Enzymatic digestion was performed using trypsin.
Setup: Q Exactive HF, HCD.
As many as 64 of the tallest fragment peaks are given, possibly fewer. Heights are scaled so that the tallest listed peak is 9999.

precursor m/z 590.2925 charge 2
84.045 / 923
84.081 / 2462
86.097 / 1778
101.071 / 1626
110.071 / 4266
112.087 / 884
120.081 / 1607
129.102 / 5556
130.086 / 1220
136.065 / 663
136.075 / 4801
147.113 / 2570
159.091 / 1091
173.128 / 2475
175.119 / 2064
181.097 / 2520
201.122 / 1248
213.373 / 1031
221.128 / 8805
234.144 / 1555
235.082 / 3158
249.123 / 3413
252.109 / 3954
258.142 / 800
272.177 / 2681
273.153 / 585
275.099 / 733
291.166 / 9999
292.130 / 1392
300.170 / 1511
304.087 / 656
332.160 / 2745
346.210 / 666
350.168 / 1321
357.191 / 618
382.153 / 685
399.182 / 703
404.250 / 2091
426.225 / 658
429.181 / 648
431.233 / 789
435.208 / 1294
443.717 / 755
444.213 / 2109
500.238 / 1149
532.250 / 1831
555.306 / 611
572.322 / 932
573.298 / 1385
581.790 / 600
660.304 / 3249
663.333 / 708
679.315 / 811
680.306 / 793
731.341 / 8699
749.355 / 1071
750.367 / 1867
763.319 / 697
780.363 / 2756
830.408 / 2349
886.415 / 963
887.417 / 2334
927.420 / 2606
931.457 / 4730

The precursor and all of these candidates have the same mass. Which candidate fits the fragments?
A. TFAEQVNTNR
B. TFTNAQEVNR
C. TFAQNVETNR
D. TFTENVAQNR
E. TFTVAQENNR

E, that is, TFTVAQENNR.

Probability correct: 99%
Fragment assignments: 221.13 -> a2; 731.34 -> y6; 931.46 -> y8; 249.12 -> b2; 660.30 -> y5; 332.16 -> b3-H2O; 830.41 -> y7; 175.12 -> y1; 532.25 -> y4; 101.07 -> Q immonium; 120.08 -> F immonium; 350.17 -> b3; 84.05 -> E-H2O immonium; 112.09 -> R-NH3 immonium; 431.23 -> b4-H2O